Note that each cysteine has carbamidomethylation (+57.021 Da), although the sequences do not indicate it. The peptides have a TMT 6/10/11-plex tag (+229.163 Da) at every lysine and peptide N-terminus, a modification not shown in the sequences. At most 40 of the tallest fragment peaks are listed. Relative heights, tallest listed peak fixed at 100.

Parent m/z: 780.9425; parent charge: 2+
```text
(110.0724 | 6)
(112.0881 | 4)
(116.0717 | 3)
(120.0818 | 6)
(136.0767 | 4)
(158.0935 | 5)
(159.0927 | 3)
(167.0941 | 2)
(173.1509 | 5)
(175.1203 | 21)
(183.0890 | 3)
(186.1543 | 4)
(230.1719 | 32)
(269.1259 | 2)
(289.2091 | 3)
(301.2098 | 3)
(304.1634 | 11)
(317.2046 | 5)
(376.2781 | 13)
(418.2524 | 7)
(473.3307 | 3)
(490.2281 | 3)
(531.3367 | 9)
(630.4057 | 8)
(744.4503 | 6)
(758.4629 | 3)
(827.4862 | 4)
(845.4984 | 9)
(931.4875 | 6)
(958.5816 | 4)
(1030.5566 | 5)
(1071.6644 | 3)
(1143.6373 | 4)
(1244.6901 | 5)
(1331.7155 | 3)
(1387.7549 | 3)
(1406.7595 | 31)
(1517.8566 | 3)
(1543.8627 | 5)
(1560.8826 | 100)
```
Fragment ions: 1560.88 prec+, 230.17 whole tag, 175.12 y(1)+, 304.16 y(2)+, 845.50 b(6)+, 531.34 b(3)+, 630.41 b(4)+, 418.25 b(2)+, 744.45 b(5)+, 931.49 y(8)+, 1030.56 y(9)+, 317.20 b(1)+, 1244.69 y(11)+, 158.09 y(1)-NH3+, 958.58 b(7)+, 827.49 b(6)-H2O+, 112.09 imm R-NH3, 1143.64 y(10)+, 1071.66 b(8)+, 490.23 y(4)+, 289.21 a(1)+
Best match: STLVNTLIGEER (prob. 99%)
Mods: only the fixed ones
Precursor error: -1.1 ppm
Explained intensity: 71%
Bonds covered: 10 of 11
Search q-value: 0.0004
Protein: GTPase Der (der, Q0K966)
Position in protein: 203-214
Measured neutral mass: 1559.870 Da
Residues the ladder does not order: G9-E10

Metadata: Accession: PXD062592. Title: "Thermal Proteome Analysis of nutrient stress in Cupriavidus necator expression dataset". The biological source of the sample is Cupriavidus necator H16. Sample conditions: strain: H16; material: cells. The protease here was trypsin. Data were collected on Q Exactive. The peak lists were processed by MaxQuant, which moves fragments of known charge to their 1+ m/z.